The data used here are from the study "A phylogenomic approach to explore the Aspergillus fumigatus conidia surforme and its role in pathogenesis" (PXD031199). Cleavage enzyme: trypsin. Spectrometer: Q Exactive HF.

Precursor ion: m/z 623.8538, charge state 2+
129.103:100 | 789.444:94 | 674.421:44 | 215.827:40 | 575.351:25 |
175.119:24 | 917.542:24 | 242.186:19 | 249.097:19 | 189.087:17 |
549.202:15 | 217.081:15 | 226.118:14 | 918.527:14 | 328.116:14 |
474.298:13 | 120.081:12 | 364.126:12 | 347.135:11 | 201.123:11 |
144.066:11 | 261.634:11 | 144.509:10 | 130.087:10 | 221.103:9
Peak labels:
| m/z | ion |
|---|---|
| 175.119 | y_1 +R |
| 474.298 | y_4 +SLV |
| 575.351 | y_5 +T |
| 674.421 | y_6 +V |
| 789.444 | y_7 +D |
| 917.542 | y_8 +K |
| 217.081 | b_2 +DT |
| 189.087 | a_2 |
| 201.123 | VT internal |
| 242.186 | LK internal |
Peptide call: DTLKDVTSLVR
Confidence: near certain
Alternative assignments: n/a
Precursor mass error: +0.1 ppm
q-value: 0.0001
Observed mass: 1245.693 Da
Stretches of unproven order: D1-T2, S8-V10